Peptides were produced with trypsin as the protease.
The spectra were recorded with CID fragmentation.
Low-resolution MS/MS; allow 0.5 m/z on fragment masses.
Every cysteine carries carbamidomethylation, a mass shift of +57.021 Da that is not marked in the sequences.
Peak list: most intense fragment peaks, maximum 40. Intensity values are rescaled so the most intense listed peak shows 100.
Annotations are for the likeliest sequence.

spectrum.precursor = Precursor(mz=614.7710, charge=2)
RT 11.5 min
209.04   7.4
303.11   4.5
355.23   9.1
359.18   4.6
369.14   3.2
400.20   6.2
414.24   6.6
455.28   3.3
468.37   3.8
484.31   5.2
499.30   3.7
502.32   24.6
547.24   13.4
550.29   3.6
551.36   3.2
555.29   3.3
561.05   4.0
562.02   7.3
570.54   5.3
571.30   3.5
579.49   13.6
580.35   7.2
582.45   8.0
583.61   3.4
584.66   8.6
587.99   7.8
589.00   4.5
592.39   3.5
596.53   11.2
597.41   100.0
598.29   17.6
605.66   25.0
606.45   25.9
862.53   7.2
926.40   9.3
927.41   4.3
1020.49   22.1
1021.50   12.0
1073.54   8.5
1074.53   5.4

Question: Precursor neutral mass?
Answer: Result 1227.527 Da; calc: (m/z − 1.00728) × 2.

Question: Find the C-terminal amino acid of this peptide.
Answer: Histidine [H].

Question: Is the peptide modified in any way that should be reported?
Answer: Modifications to report: none.

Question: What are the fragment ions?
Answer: parent-H2O++ = 605.66, y10+ = 1020.49, y11++ = 579.49, y10+ M+1 = 1021.50, b10+ = 926.40, b11+ = 1073.54, b2+ = 209.04, b11+ M+1 = 1074.53, y2+ = 303.11, b10+ M+1 = 927.41, b6+ = 555.29, y4-H2O+ = 455.28

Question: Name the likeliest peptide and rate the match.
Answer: AHGSSDSNAVFH (near certain)

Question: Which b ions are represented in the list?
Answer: b2, b6, b10 and b11.

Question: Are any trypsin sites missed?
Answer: It has none.